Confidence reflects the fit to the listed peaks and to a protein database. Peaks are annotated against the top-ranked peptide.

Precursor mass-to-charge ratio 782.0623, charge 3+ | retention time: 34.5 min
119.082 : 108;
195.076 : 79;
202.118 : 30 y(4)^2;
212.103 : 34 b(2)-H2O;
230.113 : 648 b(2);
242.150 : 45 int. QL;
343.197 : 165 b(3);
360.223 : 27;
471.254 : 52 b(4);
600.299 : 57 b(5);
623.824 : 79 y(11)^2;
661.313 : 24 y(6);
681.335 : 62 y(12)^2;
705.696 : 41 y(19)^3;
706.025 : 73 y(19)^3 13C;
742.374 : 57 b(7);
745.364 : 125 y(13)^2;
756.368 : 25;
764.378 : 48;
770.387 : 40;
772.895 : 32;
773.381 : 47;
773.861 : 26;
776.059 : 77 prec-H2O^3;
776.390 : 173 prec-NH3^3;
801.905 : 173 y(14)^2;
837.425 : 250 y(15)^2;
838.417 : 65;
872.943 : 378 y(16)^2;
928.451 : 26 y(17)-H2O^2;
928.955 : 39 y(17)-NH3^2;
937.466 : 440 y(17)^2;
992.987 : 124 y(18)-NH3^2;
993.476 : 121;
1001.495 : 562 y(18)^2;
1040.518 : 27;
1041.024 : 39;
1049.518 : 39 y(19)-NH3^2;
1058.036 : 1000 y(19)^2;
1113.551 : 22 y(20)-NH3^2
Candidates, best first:
  TQLQEAALQDTRSQLEEAQGK (99%)
Modifications: none; Formula: C96H162N30O38; Theoretical neutral mass: 2343.1666 Da; Mass error: -0.7 ppm; Share of listed intensity explained: 88%; Cleavages seen: 11 of 20; Measured neutral mass: 2343.165 Da; Order not shown by the fragments: T1-Q2, T11-L15, A18-K21

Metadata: Experimental condition: run type: standard. Fragmentation: HCD. The peptides are synthetic standards.